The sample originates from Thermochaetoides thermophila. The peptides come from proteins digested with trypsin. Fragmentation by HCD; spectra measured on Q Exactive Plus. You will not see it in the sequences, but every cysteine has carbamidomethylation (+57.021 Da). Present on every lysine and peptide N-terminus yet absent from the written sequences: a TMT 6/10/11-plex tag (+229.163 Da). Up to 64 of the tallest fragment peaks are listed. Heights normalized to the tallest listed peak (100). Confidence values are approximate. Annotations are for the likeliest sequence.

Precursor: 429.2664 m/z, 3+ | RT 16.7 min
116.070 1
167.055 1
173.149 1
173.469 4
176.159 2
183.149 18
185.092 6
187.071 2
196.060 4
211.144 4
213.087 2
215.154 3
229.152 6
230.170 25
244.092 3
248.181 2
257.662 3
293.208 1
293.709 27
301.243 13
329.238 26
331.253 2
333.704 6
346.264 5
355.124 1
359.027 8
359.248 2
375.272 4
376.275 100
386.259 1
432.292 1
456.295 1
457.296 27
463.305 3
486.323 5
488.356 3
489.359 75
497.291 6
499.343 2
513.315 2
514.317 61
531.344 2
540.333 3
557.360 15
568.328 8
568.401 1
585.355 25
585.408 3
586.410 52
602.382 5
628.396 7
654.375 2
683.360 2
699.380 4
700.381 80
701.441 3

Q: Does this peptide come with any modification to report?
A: No, there is none to report.

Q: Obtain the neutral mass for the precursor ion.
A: Neutral mass: 1284.777 Da; formula: (m/z − 1.00728) × 3.

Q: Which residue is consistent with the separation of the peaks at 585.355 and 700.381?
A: Observed 115.026, residue mass 115.027, matched to aspartate (D).

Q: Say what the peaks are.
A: {"y1": 376.275, "y2": 489.359, "y3": 586.410, "y3^2": 293.709, "y4": 701.441, "b1": 329.238, "b2": 457.296, "b3": 514.317, "b4": 585.355, "b5": 700.381, "y1-NH3": 359.248, "y3-H2O": 568.401, "b3-NH3": 497.291, "b4-NH3": 568.328, "b5-NH3": 683.360, "a1": 301.243, "a3": 486.323, "a4": 557.360, "internal-PL-CO": 183.149, "internal-DP-CO": 185.092, "internal-AD": 187.071, "internal-PL": 211.144, "internal-DP": 213.087, "internal-GAD": 244.092, "tag ion": 230.170}

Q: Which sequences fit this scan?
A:
#1 VQGADPLK 0.99

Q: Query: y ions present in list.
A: y1, y2, y3 and y4.

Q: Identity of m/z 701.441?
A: m/z 701.441 is y4: the last 4 residues (DPLK), charge 1+.